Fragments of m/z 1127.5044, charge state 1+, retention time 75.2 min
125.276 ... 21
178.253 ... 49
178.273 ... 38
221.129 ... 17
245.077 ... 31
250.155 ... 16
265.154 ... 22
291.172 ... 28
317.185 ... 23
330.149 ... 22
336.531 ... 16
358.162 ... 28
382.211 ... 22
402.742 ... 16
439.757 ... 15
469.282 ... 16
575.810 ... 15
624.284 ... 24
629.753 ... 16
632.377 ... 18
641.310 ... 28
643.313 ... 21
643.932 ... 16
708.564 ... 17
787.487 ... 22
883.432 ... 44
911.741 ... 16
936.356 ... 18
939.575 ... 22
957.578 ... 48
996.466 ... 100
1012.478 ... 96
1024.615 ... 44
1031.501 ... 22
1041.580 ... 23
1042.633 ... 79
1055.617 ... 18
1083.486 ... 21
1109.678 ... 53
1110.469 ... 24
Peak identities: [(245.077, "b2"), (358.162, "b3"), (624.284, "y5-NH3"), (641.310, "y5"), (643.313, "b5"), (883.432, "y7"), (1012.478, "y8"), (1110.469, "p-NH3")]
ID: DELERFTSM (almost certain, 99%)
Modifications: none
Chemical formula: C47H74N12O18S
Theoretical neutral mass: 1126.4965 Da
Mass error: +0.6 ppm
Bonds covered: 5 of 8
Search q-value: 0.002
Protein match: Protein diaphanous homolog 1 (DIAPH1, O60610)
Residues: 47-55
Order taken from the database: F6-M9

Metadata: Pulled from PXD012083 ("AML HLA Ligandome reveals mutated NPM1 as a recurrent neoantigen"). Material from Homo sapiens was analysed. Experimental condition: clinical group: acute myeloid leukemia; extract: HLA-bound peptides (immunoprecipitation). The peptides under study were measured in the absence of a protease digestion step. Fragmentation = HCD.